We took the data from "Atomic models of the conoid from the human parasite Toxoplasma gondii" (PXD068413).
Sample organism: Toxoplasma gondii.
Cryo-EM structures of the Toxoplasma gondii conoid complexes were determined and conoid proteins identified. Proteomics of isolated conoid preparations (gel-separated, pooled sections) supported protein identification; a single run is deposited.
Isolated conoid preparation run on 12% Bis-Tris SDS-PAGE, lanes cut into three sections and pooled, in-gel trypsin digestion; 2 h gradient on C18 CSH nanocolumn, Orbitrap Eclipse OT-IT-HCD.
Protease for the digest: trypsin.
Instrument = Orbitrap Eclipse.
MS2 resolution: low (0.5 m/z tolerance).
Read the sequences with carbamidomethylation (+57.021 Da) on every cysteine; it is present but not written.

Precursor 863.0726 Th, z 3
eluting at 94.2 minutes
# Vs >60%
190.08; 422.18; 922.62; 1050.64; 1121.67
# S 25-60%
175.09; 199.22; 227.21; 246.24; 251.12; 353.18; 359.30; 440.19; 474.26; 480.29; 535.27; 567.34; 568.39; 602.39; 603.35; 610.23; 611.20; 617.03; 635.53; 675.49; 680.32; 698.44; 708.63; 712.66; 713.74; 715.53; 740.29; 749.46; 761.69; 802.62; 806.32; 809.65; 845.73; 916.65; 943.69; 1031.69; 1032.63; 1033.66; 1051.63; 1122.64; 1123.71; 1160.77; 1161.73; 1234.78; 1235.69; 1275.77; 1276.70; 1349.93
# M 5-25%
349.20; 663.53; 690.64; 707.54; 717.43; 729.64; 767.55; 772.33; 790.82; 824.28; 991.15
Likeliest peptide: [+42.0106]-M[+15.9949]YSLGVEGDETLLAQNQLSMSSR
Conf.: 99%
PTMs: acetylation on the N-terminus and oxidation on M1
Monoisotopic mass: 2586.1942 Da
Matched intensity: 37%
Cleavages seen: 13 of 22
Measured neutral mass: 2586.196 Da
Residues the ladder does not order: L4-G5, V6-L12, N16-Q17
Peaks accounted for: y1 175.09 | b1 190.08 | y3 349.20 | b2 353.18 | b3 440.19 | y4 480.29 | b4-H2O 535.27 | y5 567.34 | y5 M+1 568.39 | b5 610.23 | y6-NH3 663.53 | y6 680.32 | y8 922.62 | y9-NH3 1033.66 | y9 1050.64 | y9 M+1 1051.63 | y10 1121.67 | y10 M+1 1122.64 | y11 1234.78 | y11 M+1 1235.69